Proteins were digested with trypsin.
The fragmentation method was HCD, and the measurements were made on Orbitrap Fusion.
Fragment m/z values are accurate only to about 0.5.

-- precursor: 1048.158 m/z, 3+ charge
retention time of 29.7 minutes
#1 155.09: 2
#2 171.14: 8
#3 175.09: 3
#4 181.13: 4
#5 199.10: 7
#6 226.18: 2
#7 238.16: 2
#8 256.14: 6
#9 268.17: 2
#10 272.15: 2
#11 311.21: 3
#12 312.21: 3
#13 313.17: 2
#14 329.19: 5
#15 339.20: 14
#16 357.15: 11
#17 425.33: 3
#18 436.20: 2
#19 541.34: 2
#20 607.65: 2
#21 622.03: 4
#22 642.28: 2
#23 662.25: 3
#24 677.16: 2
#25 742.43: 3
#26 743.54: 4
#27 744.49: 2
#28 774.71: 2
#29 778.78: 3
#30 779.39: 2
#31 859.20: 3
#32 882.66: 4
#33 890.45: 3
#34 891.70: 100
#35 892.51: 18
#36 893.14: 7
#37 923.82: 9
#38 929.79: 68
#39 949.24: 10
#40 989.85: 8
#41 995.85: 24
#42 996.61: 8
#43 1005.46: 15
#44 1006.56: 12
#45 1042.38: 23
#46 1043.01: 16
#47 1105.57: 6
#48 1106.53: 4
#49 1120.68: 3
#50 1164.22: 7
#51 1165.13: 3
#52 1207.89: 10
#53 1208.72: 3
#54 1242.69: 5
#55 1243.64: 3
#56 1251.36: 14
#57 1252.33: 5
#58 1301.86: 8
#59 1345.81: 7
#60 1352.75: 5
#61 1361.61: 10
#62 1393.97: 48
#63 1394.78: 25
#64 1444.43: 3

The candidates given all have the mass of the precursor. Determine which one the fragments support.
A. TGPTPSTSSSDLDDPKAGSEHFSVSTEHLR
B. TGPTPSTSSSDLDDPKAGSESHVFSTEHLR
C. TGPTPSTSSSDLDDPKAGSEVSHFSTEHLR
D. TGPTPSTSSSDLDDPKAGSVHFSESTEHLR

Choice D (TGPTPSTSSSDLDDPKAGSVHFSESTEHLR). Looking at matched b and y ions, we get 20 for A, 20 for B, 20 for C and 24 for D.

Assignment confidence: very high
Interpreted peaks: {"175.09": "y1", "238.16": "b3-H2O", "256.14": "b3", "329.19": "a4", "339.20": "b4-H2O", "357.15": "b4", "425.33": "y3", "541.34": "b6", "622.03": "y10 2+", "642.28": "b7", "742.43": "y6", "743.54": "y13 2+", "891.70": "y16 2+", "923.82": "y26-H2O 3+ or y26-NH3 3+", "929.79": "y26 3+", "949.24": "y17 2+", "995.85": "y28 3+", "1042.38": "p-H2O 3+", "1105.57": "y9", "1106.53": "y9 isotope", "1120.68": "y20 2+", "1164.22": "y21 2+", "1207.89": "y22 2+", "1242.69": "y10", "1243.64": "y10 isotope", "1251.36": "y23 2+", "1301.86": "y24 2+", "1361.61": "b14", "1393.97": "y26 2+", "1444.43": "y27 2+"}